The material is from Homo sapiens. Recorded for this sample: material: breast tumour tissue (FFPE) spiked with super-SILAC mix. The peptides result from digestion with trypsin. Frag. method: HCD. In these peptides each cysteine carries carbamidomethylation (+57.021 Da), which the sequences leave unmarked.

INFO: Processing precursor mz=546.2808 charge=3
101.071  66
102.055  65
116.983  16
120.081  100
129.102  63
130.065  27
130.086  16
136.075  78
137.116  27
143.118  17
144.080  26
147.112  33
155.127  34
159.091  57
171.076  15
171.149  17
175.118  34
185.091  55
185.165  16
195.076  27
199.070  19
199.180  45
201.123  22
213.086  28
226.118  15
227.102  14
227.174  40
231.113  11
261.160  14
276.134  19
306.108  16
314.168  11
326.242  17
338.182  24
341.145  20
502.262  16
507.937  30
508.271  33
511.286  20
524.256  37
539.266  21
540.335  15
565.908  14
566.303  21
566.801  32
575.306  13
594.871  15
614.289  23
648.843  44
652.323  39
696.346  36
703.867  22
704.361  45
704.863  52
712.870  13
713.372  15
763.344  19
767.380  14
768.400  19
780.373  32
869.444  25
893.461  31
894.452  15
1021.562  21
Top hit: DPQFQKLQQWYR
Estimated confidence: very high, 99%
Alternative assignments: -
PTMs: none; Calculated monoisotopic mass: 1635.8158 Da; Matched intensity: 54%; Source protein: Glucose-6-phosphate isomerase (GPI, P06744); Residues: 7-18; Neutral mass: 1635.821 Da; Residues whose order the peaks leave open: none
Ion assignments: y1 (175.118), y2 (338.182), y3 (524.256), y4 (652.323), y5 (780.373), y6 (893.461), y7 (1021.562), y7(2+) (511.286), y8(2+) (575.306), y9(2+) (648.843), y10(2+) (712.870), y11(3+) (507.937), b2 (213.086), b3 (341.145), y5-NH3 (763.344), y8-NH3(2+) (566.801), y10-NH3(2+) (704.361), b2-H2O (195.076), a2 (185.091), internal PQ (226.118), internal QF (276.134), imm Q (101.071), imm F (120.081), imm Y (136.075), imm W (159.091), y11(3+) M+1 (508.271), y10-NH3(2+) M+1 (704.863), y10(2+) M+1 (713.372)